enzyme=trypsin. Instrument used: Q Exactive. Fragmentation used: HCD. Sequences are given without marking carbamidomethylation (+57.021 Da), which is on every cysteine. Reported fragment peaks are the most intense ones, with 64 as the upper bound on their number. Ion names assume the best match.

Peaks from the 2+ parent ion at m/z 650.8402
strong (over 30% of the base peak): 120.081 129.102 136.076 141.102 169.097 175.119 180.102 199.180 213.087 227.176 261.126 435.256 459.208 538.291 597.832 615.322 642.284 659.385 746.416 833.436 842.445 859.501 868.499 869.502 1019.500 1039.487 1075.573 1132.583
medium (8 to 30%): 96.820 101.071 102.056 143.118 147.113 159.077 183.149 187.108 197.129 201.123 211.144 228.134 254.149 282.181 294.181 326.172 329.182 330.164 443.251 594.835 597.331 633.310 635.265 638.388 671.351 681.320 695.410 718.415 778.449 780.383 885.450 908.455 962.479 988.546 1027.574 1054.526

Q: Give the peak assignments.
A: y_1 at 175.119, y_6 at 718.415, y_7 at 833.436, y_8 at 962.479, y_9 at 1019.500, y_10 at 1132.583, y_11(2+) at 615.322, b_2 at 169.097, b_3 at 282.181, a_2 at 141.102, internal ETV at 330.164, internal ETVL at 443.251, imm E at 102.056

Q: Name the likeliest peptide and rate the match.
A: APLGEDETVLTR (prob. 99%)

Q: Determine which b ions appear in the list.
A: b2 and b3.